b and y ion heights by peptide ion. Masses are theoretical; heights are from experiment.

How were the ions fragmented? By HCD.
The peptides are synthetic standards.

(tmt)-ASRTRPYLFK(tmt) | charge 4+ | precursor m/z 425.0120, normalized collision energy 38
262.176; 0.030 y(2)++,
267.835; 0.030 b(5)+++,
272.674; 0.150 b(3)++,
300.186; 0.020 b(6)+++,
301.207; 0.050 b(1),
323.198; 0.030 b(4)++,
354.540; 0.060 b(7)+++,
376.276; 1.000 y(1),
385.236; 0.010 y(7)+++,
388.239; 0.040 b(2),
392.235; 0.100 b(8)+++,
401.248; 0.040 b(5)++,
437.270; 0.010 y(8)+++,
441.257; 0.220 b(9)+++,
448.776; 0.010 y(5)++,
449.775; 0.020 b(6)++,
526.826; 0.010 y(6)++,
531.306; 0.070 b(7)++,
544.340; 0.020 b(3),
577.350; 0.060 y(7)++,
587.848; 0.040 b(8)++,
636.428; 0.120 y(3),
645.388; 0.010 b(4),
661.383; 0.060 b(9)++,
799.492; 0.030 y(4),
896.544; 0.030 y(5)

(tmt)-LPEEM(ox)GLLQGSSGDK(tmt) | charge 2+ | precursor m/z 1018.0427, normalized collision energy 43
343.254; 1.000 b(1),
376.276; 0.940 y(1),
440.307; 0.050 b(2),
491.303; 0.070 y(2),
548.324; 0.170 y(3),
569.350; 0.160 b(3),
635.356; 0.160 y(4),
698.392; 0.130 b(4),
722.388; 0.120 y(5),
779.410; 0.260 y(6),
907.468; 0.090 y(7),
1020.552; 0.080 y(8),
1133.636; 0.010 y(9),
1190.658; 0.030 y(10)

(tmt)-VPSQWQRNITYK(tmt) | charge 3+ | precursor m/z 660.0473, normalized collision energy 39
329.239; 1.000 b(1),
376.276; 0.364 y(1),
426.291; 0.015 b(2),
512.311; 0.030 y(6)++,
513.323; 0.076 b(3),
539.339; 0.212 y(2),
556.314; 0.061 b(7)++,
576.340; 0.030 y(7)++,
640.387; 0.318 y(3),
641.382; 0.333 b(4),
669.380; 0.030 y(8)++,
669.878; 0.030 b(9)++,
720.401; 0.015 b(10)++,
733.409; 0.030 y(9)++,
753.471; 0.076 y(4),
776.925; 0.045 y(10)++,
801.933; 0.015 b(11)++,
825.452; 0.727 y(11)++,
827.461; 0.061 b(5),
867.514; 0.106 y(5),
955.520; 0.030 b(6)

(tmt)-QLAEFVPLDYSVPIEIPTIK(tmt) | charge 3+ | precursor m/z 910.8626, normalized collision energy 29
120.081; 0.020 imm(F),
344.234; 0.040 y(4)++,
358.229; 0.010 b(1),
376.276; 0.120 y(1),
471.313; 0.020 b(2),
489.360; 0.040 y(2),
542.350; 0.020 b(3),
570.365; 0.140 y(8)++,
590.407; 0.020 y(3),
619.900; 0.020 y(9)++,
671.393; 0.070 b(4),
687.460; 0.800 y(4),
800.544; 0.110 y(5),
818.461; 0.220 b(5),
917.529; 1.000 b(6),
929.587; 0.070 y(6),
1042.671; 0.020 y(7),
1127.666; 0.040 b(8),
1139.724; 0.690 y(8),
1238.792; 0.020 y(9),
1242.693; 0.110 b(9),
1405.756; 0.020 b(10),
1492.788; 0.060 b(11),
1591.857; 0.140 b(12)

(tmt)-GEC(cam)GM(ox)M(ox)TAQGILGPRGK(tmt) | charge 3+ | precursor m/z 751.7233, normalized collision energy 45
287.192; 0.571 b(1),
343.729; 0.130 y(4)++,
372.240; 0.195 y(5)++,
376.276; 0.338 y(1),
416.234; 0.779 b(2),
428.782; 0.117 y(6)++,
433.297; 0.792 y(2),
485.324; 0.052 y(7)++,
513.835; 0.143 y(8)++,
576.265; 0.312 b(3),
577.864; 0.130 y(9)++,
613.383; 1.000 y(10)++,
633.286; 0.779 b(4),
663.906; 0.312 y(11)++,
686.451; 0.130 y(4),
743.473; 0.364 y(5),
780.322; 0.143 b(5),
856.557; 0.338 y(6),
969.641; 0.065 y(7),
1026.662; 0.416 y(8),
1154.721; 0.234 y(9),
1225.758; 0.273 y(10),
1326.806; 0.130 y(11)

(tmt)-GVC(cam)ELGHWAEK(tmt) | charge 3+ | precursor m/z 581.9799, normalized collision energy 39
287.192; 0.060 b(1),
376.276; 0.470 y(1),
386.260; 0.180 b(2),
450.250; 0.110 y(5)++,
478.761; 0.060 y(6)++,
491.753; 0.320 b(7)++,
505.318; 0.460 y(2),
546.291; 0.160 b(3),
576.355; 1.000 y(3),
584.792; 0.060 b(8)++,
620.311; 0.040 b(9)++,
675.333; 0.530 b(4),
762.435; 0.570 y(4),
788.417; 0.250 b(5),
845.439; 0.760 b(6),
899.494; 0.020 y(5),
956.515; 0.040 y(6),
982.498; 0.060 b(7)

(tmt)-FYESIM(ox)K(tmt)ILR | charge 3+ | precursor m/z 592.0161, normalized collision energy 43
175.119; 1.000 y(1),
288.203; 0.101 y(2),
377.239; 0.435 b(1),
379.776; 0.130 y(4)++,
401.287; 0.087 y(3),
540.302; 0.261 b(2),
669.345; 0.391 b(3),
687.381; 0.058 b(7)++,
699.405; 0.058 y(9)++,
756.377; 0.377 b(4),
758.545; 0.029 y(4),
800.465; 0.014 b(9)++,
869.461; 0.087 b(5),
1397.802; 0.072 y(9)

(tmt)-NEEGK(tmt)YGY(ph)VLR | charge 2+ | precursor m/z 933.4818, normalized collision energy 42
175.119; 1.000 y(1),
288.203; 0.180 y(2),
344.213; 0.530 b(1),
387.271; 0.110 y(3),
473.256; 0.350 b(2),
508.792; 0.080 b(5)++,
590.324; 0.070 b(6)++,
602.298; 0.320 b(3),
618.835; 0.180 b(7)++,
632.836; 0.070 y(8)++,
659.320; 0.120 b(4),
687.323; 0.150 y(5),
740.350; 0.110 b(8)++,
789.884; 0.030 b(9)++,
846.426; 0.030 b(10)++,
850.386; 0.180 y(6),
1016.578; 0.120 b(5),
1179.641; 0.040 b(6),
1236.662; 0.070 b(7),
1264.665; 0.070 y(8)

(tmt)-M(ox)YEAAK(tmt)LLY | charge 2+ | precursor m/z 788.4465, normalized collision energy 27
377.206; 0.130 b(1),
540.269; 0.040 b(2),
584.825; 0.170 b(6)++,
641.367; 0.460 b(7)++,
669.312; 0.100 b(3),
697.910; 1.000 b(8)++,
740.349; 0.050 b(4),
765.507; 0.080 y(4),
811.386; 0.040 b(5),
836.544; 0.060 y(5),
907.581; 0.130 y(6),
1036.624; 0.070 y(7),
1199.687; 0.150 y(8)

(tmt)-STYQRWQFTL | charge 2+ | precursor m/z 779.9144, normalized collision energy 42
132.102; 0.132 y(1),
233.150; 0.309 y(2),
317.202; 0.485 b(1),
418.250; 0.750 b(2),
433.240; 0.500 b(5)++,
526.280; 0.088 b(6)++,
581.313; 1.000 b(3),
590.309; 0.250 b(7)++,
663.843; 0.074 b(8)++,
709.372; 0.691 b(4),
865.473; 0.118 b(5),
978.516; 0.118 y(7),
1051.552; 0.162 b(6),
1141.579; 0.162 y(8),
1242.627; 0.147 y(9)

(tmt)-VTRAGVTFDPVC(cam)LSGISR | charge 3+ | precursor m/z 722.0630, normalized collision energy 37
175.119; 0.080 y(1),
262.151; 0.020 y(2),
293.697; 0.020 b(3)++,
329.239; 0.020 b(1),
357.727; 0.010 b(5)++,
407.261; 0.010 b(6)++,
432.257; 0.030 y(4),
457.785; 0.040 b(7)++,
494.766; 0.030 y(9)++,
519.289; 0.060 y(5),
531.319; 0.030 b(8)++,
588.832; 1.000 b(9)++,
632.373; 0.050 y(6),
637.359; 0.070 b(10)++,
686.893; 0.070 b(11)++,
766.908; 0.050 b(12)++,
792.403; 0.110 y(7),
823.450; 0.010 b(13)++,
866.966; 0.010 b(14)++,
891.472; 0.030 y(8),
895.477; 0.030 b(15)++,
988.524; 0.350 y(9),
995.535; 0.010 b(17)++,
1103.551; 0.020 y(10),
1176.657; 0.040 b(9)